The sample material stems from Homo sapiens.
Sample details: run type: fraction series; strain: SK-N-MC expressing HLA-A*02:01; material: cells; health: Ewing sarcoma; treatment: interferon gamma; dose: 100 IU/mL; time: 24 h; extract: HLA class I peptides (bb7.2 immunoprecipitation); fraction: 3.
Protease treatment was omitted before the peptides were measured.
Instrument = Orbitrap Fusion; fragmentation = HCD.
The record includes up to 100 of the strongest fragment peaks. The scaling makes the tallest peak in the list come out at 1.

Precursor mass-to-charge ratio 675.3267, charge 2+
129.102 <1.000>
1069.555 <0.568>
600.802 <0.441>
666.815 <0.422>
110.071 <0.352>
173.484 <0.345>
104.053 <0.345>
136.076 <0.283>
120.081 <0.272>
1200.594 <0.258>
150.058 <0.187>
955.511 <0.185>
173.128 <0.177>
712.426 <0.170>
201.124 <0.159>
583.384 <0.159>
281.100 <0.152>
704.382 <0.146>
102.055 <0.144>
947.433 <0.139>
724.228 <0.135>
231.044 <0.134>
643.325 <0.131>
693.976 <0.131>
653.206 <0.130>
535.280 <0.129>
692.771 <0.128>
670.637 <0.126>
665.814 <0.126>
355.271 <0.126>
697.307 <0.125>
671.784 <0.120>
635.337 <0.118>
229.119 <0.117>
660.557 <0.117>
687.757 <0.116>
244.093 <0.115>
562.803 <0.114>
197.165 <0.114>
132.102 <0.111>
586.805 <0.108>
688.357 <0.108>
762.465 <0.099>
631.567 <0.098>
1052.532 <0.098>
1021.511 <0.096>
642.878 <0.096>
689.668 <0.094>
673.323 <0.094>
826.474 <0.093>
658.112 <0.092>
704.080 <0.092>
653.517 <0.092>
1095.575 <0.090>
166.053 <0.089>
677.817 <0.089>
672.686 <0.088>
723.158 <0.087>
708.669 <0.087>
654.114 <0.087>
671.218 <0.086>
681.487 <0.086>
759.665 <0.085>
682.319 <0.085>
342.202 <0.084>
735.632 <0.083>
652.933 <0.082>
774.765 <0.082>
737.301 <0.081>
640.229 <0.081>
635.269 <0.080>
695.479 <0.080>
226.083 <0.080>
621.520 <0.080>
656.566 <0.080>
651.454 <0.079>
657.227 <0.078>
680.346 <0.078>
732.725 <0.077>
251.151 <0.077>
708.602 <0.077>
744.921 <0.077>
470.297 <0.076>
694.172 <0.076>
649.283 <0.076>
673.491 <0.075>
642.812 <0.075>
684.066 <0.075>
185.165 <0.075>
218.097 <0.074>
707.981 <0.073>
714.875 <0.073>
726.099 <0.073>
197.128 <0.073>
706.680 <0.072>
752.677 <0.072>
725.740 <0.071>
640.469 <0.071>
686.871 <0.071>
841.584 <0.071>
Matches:
* KLLDLENENMM (99%)
PTMs: none
Molecular formula: C56H96N14O20S2
Calculated mass: 1348.6367 Da
Precursor error: +1.6 ppm
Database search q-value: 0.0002
Observed mass: 1348.639 Da
Peak annotations:
m/z 1069.555: b9
m/z 600.802: b10^2
m/z 666.815: p-NH3^2
m/z 104.053: M immonium
m/z 1200.594: b10
m/z 150.058: y1
m/z 955.511: b8
m/z 712.426: b6
m/z 583.384: b5
m/z 281.100: y2
m/z 102.055: E immonium
m/z 535.280: b9^2
m/z 355.271: b3
m/z 1052.532: b9-NH3
m/z 826.474: b7
m/z 342.202: int LLD
m/z 470.297: b4